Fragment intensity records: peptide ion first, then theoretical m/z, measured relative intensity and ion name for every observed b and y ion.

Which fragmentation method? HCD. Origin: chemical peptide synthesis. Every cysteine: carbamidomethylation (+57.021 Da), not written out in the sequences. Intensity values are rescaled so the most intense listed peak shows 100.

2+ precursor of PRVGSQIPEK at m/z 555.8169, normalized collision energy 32
964.5211 = 18 = b(9), 857.4727 = 3 = y(8), 758.4043 = 1 = y(7),
738.4257 = 86 = b(7), 625.3416 = 38 = b(6), 497.2831 = 2 = b(5),
486.2922 = 4 = y(4), 418.2429 = 4 = b(8)^2, 373.2082 = 100 = y(3),
369.7165 = 5 = b(7)^2, 313.1745 = 8 = b(6)^2, 276.1554 = 10 = y(2),
254.1611 = 5 = b(2), 147.1128 = 33 = y(1)

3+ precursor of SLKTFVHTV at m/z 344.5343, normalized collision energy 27
831.4723 = 8 = y(7), 813.4617 = 6 = b(7), 703.3774 = 97 = y(6),
676.4028 = 26 = b(6), 602.3297 = 36 = y(5), 577.3344 = 11 = b(5),
472.7818 = 24 = y(8)^2, 457.7584 = 4 = b(8)^2, 455.2613 = 52 = y(4),
430.2660 = 23 = b(4), 416.2398 = 70 = y(7)^2, 407.2345 = 71 = b(7)^2,
356.1928 = 91 = y(3), 329.2183 = 9 = b(3), 219.1339 = 64 = y(2),
201.1234 = 38 = b(2), 118.0863 = 44 = y(1), 110.0706 = 100 = immonium H

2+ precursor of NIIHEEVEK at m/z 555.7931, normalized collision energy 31
996.5360 = 1 = y(8), 964.4734 = 9 = b(8), 883.4520 = 100 = y(7),
835.4308 = 13 = b(7), 770.3679 = 97 = y(6), 736.3624 = 18 = b(6),
633.3090 = 39 = y(5), 607.3198 = 7 = b(5), 504.2664 = 30 = y(4),
498.7717 = 11 = y(8)^2, 478.2773 = 8 = b(4), 442.2296 = 54 = y(7)^2,
385.6876 = 34 = y(6)^2, 375.2238 = 8 = y(3), 341.2183 = 13 = b(3),
276.1554 = 11 = y(2), 228.1343 = 75 = b(2), 147.1128 = 22 = y(1)

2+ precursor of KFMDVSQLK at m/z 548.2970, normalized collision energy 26
967.4918 = 100 = y(8), 949.4811 = 15 = b(8), 836.3971 = 11 = b(7),
820.4233 = 77 = y(7), 708.3385 = 3 = b(6), 689.3828 = 22 = y(6),
621.3065 = 7 = b(5), 574.3559 = 21 = y(5), 522.2381 = 12 = b(4),
484.2495 = 1 = y(8)^2, 475.2875 = 12 = y(4), 407.2112 = 6 = b(3),
388.2554 = 2 = y(3), 276.1707 = 15 = b(2), 260.1969 = 8 = y(2),
147.1128 = 14 = y(1)